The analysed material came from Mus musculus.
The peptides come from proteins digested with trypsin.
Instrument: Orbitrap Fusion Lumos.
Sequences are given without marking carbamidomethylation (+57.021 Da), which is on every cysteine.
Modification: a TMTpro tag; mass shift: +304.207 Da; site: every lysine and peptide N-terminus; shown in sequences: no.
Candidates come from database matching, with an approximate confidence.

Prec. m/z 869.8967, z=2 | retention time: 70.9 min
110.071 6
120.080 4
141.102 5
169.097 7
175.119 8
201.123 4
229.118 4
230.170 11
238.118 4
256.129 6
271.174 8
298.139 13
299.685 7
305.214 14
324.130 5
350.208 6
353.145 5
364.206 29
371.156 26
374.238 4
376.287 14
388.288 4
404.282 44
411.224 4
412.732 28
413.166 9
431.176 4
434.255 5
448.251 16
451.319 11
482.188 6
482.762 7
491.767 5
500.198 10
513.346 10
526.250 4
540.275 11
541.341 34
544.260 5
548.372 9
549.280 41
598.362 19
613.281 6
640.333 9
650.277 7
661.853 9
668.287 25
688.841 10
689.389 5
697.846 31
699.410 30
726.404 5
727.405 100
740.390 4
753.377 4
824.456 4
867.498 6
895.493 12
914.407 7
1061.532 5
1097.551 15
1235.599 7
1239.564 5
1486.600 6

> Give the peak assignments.
110.071 (Imm-H), 141.102 (internal-PA-CO), 169.097 (internal-PA), 229.118 (y2-H2O), 238.118 (internal-PAS-H2O), 256.129 (internal-PAS), 298.139 (internal-EPA), 305.214 (cleaved tag), 324.130 (internal-HGE), 371.156 (internal-PASD), 376.287 (a1), 404.282 (b1), 431.176 (y4-H3PO4), 448.251 (b6++), 482.762 (b7-H2O++), 491.767 (b7++), 513.346 (a2), 540.275 (b8-H2O++), 541.341 (b2), 544.260 (y5-H3PO4), 549.280 (b8++), 598.362 (b3), 640.333 (b10-H3PO4++), 697.846 (b11-H3PO4++), 699.410 (a4), 727.405 (b4), 824.456 (b5), 867.498 (a6), 895.493 (b6), 914.407 (y9-H3PO4), 1097.551 (b8)

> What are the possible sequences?
- VHGEPASDLS[Phospho]DID, confident

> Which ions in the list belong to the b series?
b1, b2, b3, b4, b5, b6, b7 and b8.